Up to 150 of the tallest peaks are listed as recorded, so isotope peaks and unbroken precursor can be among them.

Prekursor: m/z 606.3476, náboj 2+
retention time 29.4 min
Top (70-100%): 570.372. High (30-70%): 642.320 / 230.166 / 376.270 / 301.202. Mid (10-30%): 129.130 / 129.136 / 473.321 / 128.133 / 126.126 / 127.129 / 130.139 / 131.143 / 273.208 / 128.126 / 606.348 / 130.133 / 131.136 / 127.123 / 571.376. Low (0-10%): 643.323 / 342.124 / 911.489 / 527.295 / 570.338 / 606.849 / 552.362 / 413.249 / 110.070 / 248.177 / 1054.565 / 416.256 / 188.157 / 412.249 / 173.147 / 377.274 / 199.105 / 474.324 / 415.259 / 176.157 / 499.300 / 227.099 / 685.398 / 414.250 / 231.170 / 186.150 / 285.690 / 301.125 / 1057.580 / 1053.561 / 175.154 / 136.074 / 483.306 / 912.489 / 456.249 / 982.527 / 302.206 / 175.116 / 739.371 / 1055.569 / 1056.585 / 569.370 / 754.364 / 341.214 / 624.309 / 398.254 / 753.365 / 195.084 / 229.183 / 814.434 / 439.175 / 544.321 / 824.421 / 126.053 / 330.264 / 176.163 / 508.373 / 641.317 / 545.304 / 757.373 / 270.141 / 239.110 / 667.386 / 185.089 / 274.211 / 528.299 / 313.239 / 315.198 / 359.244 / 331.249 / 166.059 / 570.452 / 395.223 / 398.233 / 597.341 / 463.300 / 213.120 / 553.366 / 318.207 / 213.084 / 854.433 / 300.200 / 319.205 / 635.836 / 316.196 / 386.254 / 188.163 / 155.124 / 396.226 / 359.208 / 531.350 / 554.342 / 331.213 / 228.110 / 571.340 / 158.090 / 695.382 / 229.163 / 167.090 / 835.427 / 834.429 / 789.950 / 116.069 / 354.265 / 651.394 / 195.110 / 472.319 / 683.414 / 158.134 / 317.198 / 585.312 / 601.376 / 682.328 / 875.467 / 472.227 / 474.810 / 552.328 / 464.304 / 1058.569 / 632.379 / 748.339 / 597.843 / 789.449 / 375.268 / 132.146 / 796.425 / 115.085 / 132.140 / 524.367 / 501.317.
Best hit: [+229.1629]-APEDPPK[+229.1629] [99%]
Chemical formula: C49[13C]8H92N10[15N]2O16
Mass error: -12.9 ppm
Explained intensity: 87%
From protein: Small ribosomal subunit protein mS31 (Mrps31, Q61733)
Protein positions: 128-134
Order not shown by the fragments: none
Fragment ions: 376.270: y1 +K[+229.1629], 473.321: y2 +P, 570.372: y3 +P, 685.398: y4 +D, 814.434: y5 +E, 911.489: y6 +P, 456.249: y6++, 301.202: b1 +[+229.1629]-A, 398.254: b2 +P, 527.295: b3 +E, 642.320: b4 +D, 739.371: b5 +P, 359.244: y1-NH3, 552.362: y3-H2O, 667.386: y4-H2O, 796.425: y5-H2O, 624.309: b4-H2O, 273.208: a1, 499.300: a3, 597.341: precursor-H2O++, 606.348: precursor++, 185.089: internal DP-CO, 195.110: internal PP, 199.105: internal PE-CO, 213.084: internal DP, 227.099: internal PE, 342.124: internal PED, 439.175: internal PEDP, 230.166: tag ion, 126.126: reporter ion, 127.123: reporter ion, 127.129: reporter ion, 128.126: reporter ion, 128.133: reporter ion, 129.130: reporter ion, 129.136: reporter ion, 130.133: reporter ion, 130.139: reporter ion, 131.136: reporter ion, 131.143: reporter ion, 132.140: reporter ion isotope, 132.146: reporter ion isotope, 231.170: tag ion isotope, 274.211: a1 isotope, 302.206: b1 isotope, 377.274: y1 isotope, 474.324: y2 isotope, 528.299: b3 isotope, 553.366: y3-H2O isotope, 571.376: y3 isotope, 597.843: precursor-H2O++ isotope, 606.849: precursor++ isotope, 643.323: b4 isotope, 912.489: y6 isotope

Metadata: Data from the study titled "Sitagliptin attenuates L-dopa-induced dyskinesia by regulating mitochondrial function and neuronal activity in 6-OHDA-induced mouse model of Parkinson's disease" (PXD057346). The sample originates from Mus musculus. Sample details: run type: fraction series; material: striatum; mixed conditions: vehicle + L-dopa and sitagliptin + L-dopa; fraction: fraction 01. The protease used was trypsin. Acquired on Orbitrap Exploris 240 with HCD.